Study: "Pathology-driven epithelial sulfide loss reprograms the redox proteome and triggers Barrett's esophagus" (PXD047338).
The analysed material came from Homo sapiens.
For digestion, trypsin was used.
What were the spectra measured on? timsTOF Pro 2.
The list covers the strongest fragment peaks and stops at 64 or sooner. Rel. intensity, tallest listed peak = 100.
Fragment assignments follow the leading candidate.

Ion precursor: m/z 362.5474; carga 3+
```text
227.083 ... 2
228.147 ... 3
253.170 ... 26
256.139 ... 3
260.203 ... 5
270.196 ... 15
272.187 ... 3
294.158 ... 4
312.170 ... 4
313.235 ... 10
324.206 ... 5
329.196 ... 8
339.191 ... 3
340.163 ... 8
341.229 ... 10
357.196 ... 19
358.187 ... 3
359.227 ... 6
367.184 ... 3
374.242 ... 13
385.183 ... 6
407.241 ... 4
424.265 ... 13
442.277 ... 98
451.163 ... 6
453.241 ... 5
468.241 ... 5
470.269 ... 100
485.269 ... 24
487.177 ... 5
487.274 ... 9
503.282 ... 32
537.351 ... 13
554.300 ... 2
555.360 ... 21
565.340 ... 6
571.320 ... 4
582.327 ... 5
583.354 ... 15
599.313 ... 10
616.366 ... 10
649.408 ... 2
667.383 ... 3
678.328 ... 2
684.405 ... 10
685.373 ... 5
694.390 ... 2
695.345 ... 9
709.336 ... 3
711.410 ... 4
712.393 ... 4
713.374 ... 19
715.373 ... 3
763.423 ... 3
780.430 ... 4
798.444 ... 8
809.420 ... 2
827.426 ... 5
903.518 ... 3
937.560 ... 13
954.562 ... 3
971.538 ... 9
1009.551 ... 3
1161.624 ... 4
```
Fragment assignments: internal-RA = 228.147; b2-NH3 = 253.170; b2 = 270.196; a3 = 313.235; b3-NH3 = 324.206; b3 = 341.229; y3 = 374.242; a4 = 442.277; b4-NH3 = 453.241; b4 = 470.269; y4-H2O = 485.269; y4 = 503.282; a5 = 555.360; b5-H2O = 565.340; b5 = 583.354; y5 = 616.366; a6 = 684.405; b6-H2O = 694.390; b6 = 712.393; y7-H2O = 798.444; b7-NH3 = 809.420
Ranking:
1) LRAEIENIK (0.99)
Chemical formula: C47H84N14O15 | Calculated mass: 1084.6241 Da | Error: -3.4 ppm | Cleavages seen: 5 of 8 | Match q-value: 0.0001 | Protein: Keratin, type II cytoskeletal 4 (KRT4, P19013) | Location: 365-373 | Species: Homo sapiens | Observed mass: 1084.620 Da